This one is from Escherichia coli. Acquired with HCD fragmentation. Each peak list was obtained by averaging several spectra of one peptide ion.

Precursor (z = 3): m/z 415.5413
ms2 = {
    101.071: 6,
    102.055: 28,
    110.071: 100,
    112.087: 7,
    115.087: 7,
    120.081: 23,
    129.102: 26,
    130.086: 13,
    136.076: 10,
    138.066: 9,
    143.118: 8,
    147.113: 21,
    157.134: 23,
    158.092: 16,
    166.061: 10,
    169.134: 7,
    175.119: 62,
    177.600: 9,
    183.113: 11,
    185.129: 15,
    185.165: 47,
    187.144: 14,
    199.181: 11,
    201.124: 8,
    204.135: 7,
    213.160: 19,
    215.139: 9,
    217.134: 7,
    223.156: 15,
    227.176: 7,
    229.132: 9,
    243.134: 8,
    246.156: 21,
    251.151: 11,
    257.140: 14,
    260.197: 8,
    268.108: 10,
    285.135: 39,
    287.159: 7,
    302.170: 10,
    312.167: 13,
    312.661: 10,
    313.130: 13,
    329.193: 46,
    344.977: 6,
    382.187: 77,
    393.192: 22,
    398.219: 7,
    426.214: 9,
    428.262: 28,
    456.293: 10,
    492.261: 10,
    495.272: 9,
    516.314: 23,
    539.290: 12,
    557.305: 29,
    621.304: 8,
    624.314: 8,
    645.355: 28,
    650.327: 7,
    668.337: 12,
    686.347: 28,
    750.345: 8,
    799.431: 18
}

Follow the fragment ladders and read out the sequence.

The precursor at m/z 415.5413, charge 3+, has a neutral mass of 1243.602 Da.

Take water plus a proton (19.018) as the start and read the y series from the C-terminus:
y1 175.119: +156.101 = R
y2 246.156: +71.037 = A
y3 393.192: +147.036 = M(+15.99)
y4 492.261: +99.069 = V
y5 621.304: +129.043 = E
y6 750.345: +129.041 = E
From the final y ion to the whole peptide (MH+): 494.26 = a gap that this step does not resolve

b series read N-terminus first; origin at a proton (1.007):
b? 382.187: +381.180 = a gap that this step does not resolve
b? 495.272: +113.085 = L/I
b? 624.314: +129.042 = E

These steps get as far as [381.180]LEEVM[Oxidation]AR, leaving the gaps open. Each L may be isoleucine.

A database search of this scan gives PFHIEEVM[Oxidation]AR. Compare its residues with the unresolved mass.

- PFH: calculated 381.180, observed 381.180
Peptide mass: 1243.602 Da (calculated).

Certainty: high, 99%
Fragment annotation:
mz,ion
175.119,y1
246.156,y2
393.192,y3
492.261,y4
621.304,y5
750.345,y6
382.187,b3
495.272,b4
624.314,b5
312.661,b5²⁺
158.092,y1-NH3
229.132,y2-NH3
329.193,y3-CH4SO
428.262,y4-CH4SO
557.305,y5-CH4SO
686.347,y6-CH4SO
799.431,y7-CH4SO
217.134,a2
398.219,internal FHI
102.055,imm(E)
110.071,imm(H)
112.087,imm(R-NH3)
120.081,imm(F)